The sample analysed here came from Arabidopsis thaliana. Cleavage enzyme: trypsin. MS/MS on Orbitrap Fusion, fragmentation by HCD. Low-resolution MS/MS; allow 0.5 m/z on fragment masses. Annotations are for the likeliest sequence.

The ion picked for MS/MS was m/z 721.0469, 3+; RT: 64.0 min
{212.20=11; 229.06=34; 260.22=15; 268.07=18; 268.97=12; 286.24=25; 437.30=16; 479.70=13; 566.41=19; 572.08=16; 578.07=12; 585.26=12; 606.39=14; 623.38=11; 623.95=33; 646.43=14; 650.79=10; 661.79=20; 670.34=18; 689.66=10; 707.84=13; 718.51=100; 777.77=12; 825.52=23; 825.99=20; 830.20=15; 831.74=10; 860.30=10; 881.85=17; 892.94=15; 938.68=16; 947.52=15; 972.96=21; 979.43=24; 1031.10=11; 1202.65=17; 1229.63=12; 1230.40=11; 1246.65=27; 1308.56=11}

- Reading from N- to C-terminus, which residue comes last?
  Lysine, symbol K.

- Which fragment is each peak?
  718.51 (y13(2+)), 229.06 (b2), 286.24 (b3), 825.52 (y15(2+)), 670.34 (y12(2+)), 268.07 (b3-18), 881.85 (y16(2+)), 938.68 (y17(2+)), 260.22 (y2), 646.43 (y6), 479.70 (y9(2+) or y13(3+))

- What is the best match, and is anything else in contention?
  NNGLLVDPHDQQAISDALLK (prob. 0.99)

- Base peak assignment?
  m/z 718.51 corresponds to y13(2+), i.e. the last 13 residues (PHDQQAISDALLK), charge 2+.

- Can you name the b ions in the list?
  b2 and b3.

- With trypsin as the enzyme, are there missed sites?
  Missed cleavages: none.